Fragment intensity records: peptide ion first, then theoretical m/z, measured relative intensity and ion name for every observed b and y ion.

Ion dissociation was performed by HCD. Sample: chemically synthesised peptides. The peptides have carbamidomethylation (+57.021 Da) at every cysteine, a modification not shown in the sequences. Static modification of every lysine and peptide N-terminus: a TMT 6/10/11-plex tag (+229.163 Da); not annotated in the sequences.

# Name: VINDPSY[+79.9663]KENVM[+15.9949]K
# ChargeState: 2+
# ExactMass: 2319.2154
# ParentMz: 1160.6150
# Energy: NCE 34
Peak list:
329.24 [0.19] [b1]; 376.28 [0.10] [y1]; 442.32 [0.15] [b2]; 523.31 [0.05] [y2]; 556.37 [0.10] [b3]
622.38 [0.02] [y3]; 671.39 [1.00] [b4]; 736.42 [0.04] [y4]; 825.42 [0.28] [y9 2+]; 849.93 [0.02] [b10 2+]
855.48 [0.01] [b6]; 865.47 [0.02] [y5]; 882.94 [0.01] [y10 2+]; 899.46 [0.04] [b11 2+]; 939.96 [0.02] [y11 2+]
972.98 [0.02] [b12 2+]; 996.50 [0.04] [y12 2+]; 1649.84 [0.05] [y9]
//

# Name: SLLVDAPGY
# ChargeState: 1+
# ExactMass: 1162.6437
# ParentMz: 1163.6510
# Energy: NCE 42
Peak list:
239.10 [0.01] [y2]; 317.20 [0.88] [b1]; 336.16 [0.06] [y3]; 430.29 [1.00] [b2]; 543.37 [0.58] [b3]
642.44 [0.12] [b4]; 757.47 [0.39] [b5]
//

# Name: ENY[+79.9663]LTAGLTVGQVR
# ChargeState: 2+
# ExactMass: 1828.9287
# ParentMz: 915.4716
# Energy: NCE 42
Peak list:
175.12 [1.00] [y1]; 274.19 [0.13] [y2]; 359.21 [0.65] [b1]; 402.25 [0.15] [y3]; 459.27 [0.35] [y4]
473.26 [0.56] [b2]; 558.34 [0.20] [y5]; 659.38 [0.15] [y6]; 716.29 [0.37] [b3]; 772.47 [0.10] [y7]
829.37 [0.12] [b4]; 900.53 [0.24] [y9]; 930.42 [0.12] [b5]; 1001.57 [0.13] [y10]; 1058.48 [0.33] [b7]
1114.66 [0.17] [y11]; 1171.56 [0.11] [b8]; 1471.73 [0.05] [y13]; 1655.82 [0.05] [b13]
//

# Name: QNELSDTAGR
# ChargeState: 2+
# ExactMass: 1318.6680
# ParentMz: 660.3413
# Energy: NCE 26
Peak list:
175.12 [0.08] [y1]; 303.18 [0.03] [y3]; 358.23 [0.14] [b1]; 404.23 [1.00] [y4]; 472.27 [0.05] [b2]
601.31 [0.15] [b3]; 606.28 [0.04] [y6]; 714.40 [0.08] [b4]; 719.37 [0.15] [y7]; 801.43 [0.04] [b5]
848.41 [0.04] [y8]; 916.46 [0.90] [b6]; 962.45 [0.14] [y9]; 1017.51 [0.06] [b7]; 1088.54 [0.09] [b8]
1145.56 [0.15] [b9]
//

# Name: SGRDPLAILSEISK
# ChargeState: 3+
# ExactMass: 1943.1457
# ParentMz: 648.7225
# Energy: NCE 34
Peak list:
232.16 [0.02] [y2 2+]; 265.67 [0.04] [b3 2+]; 288.70 [0.03] [y3 2+]; 317.20 [0.01] [b1]; 323.18 [1.00] [b4 2+]
353.22 [0.01] [y4 2+]; 371.71 [0.01] [b5 2+]; 376.28 [0.27] [y1]; 396.74 [0.02] [y5 2+]; 428.25 [0.09] [b6 2+]
453.28 [0.01] [y6 2+]; 463.31 [0.88] [y2]; 463.77 [0.37] [b7 2+]; 520.31 [0.64] [b8 2+]; 530.32 [0.01] [b3]
576.39 [0.48] [y3]; 576.85 [0.80] [b9 2+]; 620.37 [0.38] [b10 2+]; 645.35 [0.09] [b4]; 650.41 [0.02] [y10 2+]
684.89 [0.68] [b11 2+]; 705.43 [0.21] [y4]; 741.43 [0.24] [b12 2+]; 784.95 [0.07] [b13 2+]; 792.47 [0.47] [y5]
855.49 [0.01] [b6]; 905.55 [0.17] [y6]; 926.53 [0.05] [b7]; 1018.63 [0.03] [y7]; 1039.61 [0.06] [b8]
1089.67 [0.02] [y8]; 1152.69 [0.03] [b9]; 1299.81 [0.07] [y10]; 1368.77 [0.01] [b11]
//

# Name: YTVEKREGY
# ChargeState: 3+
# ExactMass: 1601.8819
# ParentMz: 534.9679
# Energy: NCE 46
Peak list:
182.08 [0.36] [y1]; 239.10 [0.13] [y2]; 393.23 [0.71] [b1]; 441.26 [0.27] [y5 2+]; 494.28 [1.00] [b2]
505.78 [0.02] [y6 2+]; 524.25 [0.10] [y4]; 540.33 [0.17] [b5 2+]; 555.31 [0.06] [y7 2+]; 593.35 [0.36] [b3]
605.84 [0.22] [y8 2+]; 722.39 [0.33] [b4]; 881.50 [0.04] [y5]; 1010.55 [0.04] [y6]; 1210.66 [0.04] [y8]
//

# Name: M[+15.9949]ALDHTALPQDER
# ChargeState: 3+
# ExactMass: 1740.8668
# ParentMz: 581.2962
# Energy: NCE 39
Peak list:
175.12 [0.29] [y1]; 304.16 [1.00] [y2]; 322.65 [0.11] [y5 2+]; 377.21 [0.04] [b1]; 407.21 [0.29] [b5 2+]
419.19 [0.05] [y3]; 448.24 [0.11] [b2]; 457.73 [0.20] [b6 2+]; 493.25 [0.07] [b7 2+]; 547.25 [0.06] [y4]
561.33 [0.07] [b3]; 644.30 [0.86] [y5]; 676.35 [0.34] [b4]; 757.38 [0.19] [y6]; 813.41 [0.02] [b5]
828.42 [0.32] [y7]; 929.47 [0.20] [y8]
//

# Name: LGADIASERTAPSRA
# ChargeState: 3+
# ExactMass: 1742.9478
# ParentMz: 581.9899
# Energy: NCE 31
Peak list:
215.62 [0.04] [y4 2+]; 246.16 [0.02] [y2]; 333.19 [0.01] [y3]; 343.25 [0.20] [b1]; 379.72 [0.53] [y7 2+]
400.28 [0.03] [b2]; 430.24 [0.19] [y4]; 444.24 [0.05] [y8 2+]; 471.31 [0.05] [b3]; 487.75 [0.03] [y9 2+]
501.28 [0.14] [y5]; 523.27 [0.04] [y10 2+]; 571.82 [0.08] [b9 2+]; 579.81 [1.00] [y11 2+]; 586.34 [0.61] [b4]
602.33 [0.10] [y6]; 622.35 [0.02] [b10 2+]; 637.33 [0.01] [y12 2+]; 657.86 [0.09] [b11 2+]; 699.42 [0.08] [b5]
701.36 [0.11] [y14 2+]; 749.91 [0.05] [b13 2+]; 770.46 [0.03] [b6]
//

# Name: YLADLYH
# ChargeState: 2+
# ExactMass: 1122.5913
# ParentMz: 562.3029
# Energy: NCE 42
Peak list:
156.08 [0.90] [y1]; 319.14 [0.08] [y2]; 393.23 [0.20] [b1]; 506.32 [0.17] [b2]; 577.35 [0.11] [b3]
692.38 [1.00] [b4]; 805.47 [0.09] [b5]
//